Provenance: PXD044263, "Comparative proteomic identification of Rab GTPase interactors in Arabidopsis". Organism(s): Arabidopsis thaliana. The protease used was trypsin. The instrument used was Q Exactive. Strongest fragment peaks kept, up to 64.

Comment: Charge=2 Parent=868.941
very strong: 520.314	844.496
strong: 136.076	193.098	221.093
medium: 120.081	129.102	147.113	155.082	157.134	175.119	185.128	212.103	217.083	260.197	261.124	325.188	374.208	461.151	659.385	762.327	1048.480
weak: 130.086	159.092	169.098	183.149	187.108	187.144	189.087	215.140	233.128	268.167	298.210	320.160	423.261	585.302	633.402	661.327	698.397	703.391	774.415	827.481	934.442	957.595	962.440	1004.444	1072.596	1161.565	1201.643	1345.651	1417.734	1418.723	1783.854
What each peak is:
147.113	y1 +K
260.197	y2 +L
423.261	y3 +Y
520.314	y4 +P
633.402	y5 +L
844.496	y7 +PN
957.595	y8 +I
1072.596	y9 +D
1201.643	y10 +E
1417.734	y12 +SE
221.093	b2 +GY
320.160	b3 +V
129.102	y1-H2O
130.086	y1-NH3
827.481	y7-NH3
193.098	a2
169.098	internal VS-H2O
187.108	internal VS
189.087	internal SE-CO
212.103	internal PN
217.083	internal SE
233.128	internal PY-CO
261.124	internal PY
325.188	internal IPN
374.208	internal LPY
461.151	internal SEED
585.302	internal PNLPY
136.076	immonium Y
Peptide call: GYVSEEDIPNLPYLK [99%]
Modified residues: none
Molecular formula: C80H121N17O26
Monoisotopic mass: 1735.8669 Da
Explained intensity: 74%
Cleavages seen: 11 of 14
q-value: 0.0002
Neutral mass: 1735.867 Da